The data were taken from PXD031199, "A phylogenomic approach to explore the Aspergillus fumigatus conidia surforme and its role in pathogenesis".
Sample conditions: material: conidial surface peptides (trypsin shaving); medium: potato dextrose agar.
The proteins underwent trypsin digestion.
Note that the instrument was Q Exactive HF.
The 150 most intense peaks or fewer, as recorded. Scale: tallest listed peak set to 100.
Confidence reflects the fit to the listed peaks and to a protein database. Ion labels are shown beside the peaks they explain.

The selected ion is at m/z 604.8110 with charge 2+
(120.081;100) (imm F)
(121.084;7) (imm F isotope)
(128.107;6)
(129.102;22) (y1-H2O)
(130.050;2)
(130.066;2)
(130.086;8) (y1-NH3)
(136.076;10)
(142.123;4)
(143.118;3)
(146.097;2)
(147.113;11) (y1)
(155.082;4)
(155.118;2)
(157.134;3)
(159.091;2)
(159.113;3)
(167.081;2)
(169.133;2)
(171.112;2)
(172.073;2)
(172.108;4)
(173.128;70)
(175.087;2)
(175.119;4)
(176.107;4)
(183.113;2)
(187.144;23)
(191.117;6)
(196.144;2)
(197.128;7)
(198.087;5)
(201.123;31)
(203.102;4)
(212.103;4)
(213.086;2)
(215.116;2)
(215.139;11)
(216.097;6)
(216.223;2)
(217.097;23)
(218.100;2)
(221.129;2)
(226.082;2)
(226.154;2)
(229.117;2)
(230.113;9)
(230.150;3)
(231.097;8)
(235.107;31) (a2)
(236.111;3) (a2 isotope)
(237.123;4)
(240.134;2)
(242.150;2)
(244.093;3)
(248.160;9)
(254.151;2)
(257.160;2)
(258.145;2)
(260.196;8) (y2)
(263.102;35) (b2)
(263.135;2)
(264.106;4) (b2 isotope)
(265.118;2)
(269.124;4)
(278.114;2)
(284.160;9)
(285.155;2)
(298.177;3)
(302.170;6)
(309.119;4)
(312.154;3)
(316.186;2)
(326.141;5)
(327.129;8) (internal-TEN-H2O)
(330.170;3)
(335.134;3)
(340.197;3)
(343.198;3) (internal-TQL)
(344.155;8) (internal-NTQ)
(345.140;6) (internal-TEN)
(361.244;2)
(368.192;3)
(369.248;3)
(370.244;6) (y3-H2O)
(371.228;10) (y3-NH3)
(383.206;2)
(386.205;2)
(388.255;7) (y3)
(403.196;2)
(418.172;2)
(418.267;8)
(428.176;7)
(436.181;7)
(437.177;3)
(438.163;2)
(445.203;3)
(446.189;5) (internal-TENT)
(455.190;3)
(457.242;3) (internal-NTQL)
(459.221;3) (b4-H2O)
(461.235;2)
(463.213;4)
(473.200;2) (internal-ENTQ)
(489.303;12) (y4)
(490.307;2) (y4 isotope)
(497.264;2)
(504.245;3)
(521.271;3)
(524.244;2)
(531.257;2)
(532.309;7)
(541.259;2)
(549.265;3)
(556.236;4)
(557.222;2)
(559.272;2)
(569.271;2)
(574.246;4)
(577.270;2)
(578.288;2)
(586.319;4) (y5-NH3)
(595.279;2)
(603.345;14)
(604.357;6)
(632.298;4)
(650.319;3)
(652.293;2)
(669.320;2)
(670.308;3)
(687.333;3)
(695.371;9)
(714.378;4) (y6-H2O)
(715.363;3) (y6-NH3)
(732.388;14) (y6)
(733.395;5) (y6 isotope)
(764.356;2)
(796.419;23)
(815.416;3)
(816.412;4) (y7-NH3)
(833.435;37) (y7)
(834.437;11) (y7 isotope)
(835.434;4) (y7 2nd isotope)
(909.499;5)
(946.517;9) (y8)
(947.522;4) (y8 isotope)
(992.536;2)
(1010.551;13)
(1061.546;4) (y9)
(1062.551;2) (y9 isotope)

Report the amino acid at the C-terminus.
Lysine (K).

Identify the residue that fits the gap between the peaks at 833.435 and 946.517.
With a residue mass of 113.084, leucine or isoleucine (L/I) matches the gap of 113.082.

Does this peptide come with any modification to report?
Modifications to report: none.

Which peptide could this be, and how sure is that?
1. FDITENTQLK (prob. 99%)